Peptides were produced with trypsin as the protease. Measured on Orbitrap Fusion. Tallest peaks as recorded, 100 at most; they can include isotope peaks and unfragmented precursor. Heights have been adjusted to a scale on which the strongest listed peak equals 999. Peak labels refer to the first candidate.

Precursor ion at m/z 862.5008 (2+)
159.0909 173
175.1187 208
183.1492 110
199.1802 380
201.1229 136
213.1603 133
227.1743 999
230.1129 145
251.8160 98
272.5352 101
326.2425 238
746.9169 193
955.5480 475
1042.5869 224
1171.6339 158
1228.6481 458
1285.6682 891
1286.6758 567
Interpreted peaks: 175.1187 -> y1, 955.5480 -> y9, 1042.5869 -> y10, 1171.6339 -> y11, 1228.6481 -> y12, 1285.6682 -> y13, 227.1743 -> b2, 326.2425 -> b3, 199.1802 -> a2, 213.1603 -> LV internal, 1286.6758 -> y13 isotope
Best hit: LLVLGGESPEAIIVASR
Reliability: 0.99
Mods: none; Neutral mass: 1722.987 Da; Stretches of unproven order: P9-S16